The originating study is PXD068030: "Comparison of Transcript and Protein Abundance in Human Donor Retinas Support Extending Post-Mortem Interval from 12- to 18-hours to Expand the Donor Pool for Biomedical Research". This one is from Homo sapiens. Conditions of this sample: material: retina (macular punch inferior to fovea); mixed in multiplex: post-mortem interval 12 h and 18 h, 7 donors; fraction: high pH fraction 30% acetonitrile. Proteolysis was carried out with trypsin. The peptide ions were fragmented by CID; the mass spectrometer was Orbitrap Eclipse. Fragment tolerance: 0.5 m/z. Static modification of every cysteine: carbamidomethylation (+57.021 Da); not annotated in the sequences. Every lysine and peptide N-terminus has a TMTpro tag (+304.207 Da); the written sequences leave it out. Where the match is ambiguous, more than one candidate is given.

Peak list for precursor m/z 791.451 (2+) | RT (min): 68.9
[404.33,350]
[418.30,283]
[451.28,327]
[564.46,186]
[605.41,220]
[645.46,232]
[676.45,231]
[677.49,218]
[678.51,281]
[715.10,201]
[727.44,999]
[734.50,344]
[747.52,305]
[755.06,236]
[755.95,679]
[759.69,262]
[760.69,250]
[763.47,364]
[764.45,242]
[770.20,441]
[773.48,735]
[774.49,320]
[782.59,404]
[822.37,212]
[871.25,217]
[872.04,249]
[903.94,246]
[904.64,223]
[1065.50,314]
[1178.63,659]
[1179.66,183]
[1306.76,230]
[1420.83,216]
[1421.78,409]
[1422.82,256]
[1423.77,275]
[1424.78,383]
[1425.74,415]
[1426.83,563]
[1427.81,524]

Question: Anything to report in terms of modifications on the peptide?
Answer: Negative.

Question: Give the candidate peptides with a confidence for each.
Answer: {"VLQYLQQETR": 0.98}

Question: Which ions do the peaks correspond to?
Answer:
y8	1065.50
y9	1178.63
b1	404.33
b3	645.46
b8	1306.76
b5-NH3	904.64
p-H2O++	782.59
y9 isotope	1179.66

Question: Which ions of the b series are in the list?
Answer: b1, b3 and b8.

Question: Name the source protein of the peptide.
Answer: cGMP-dependent 3',5'-cyclic phosphodiesterase (PDE2A, O00408), residues 249 to 258.

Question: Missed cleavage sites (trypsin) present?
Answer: No site was missed.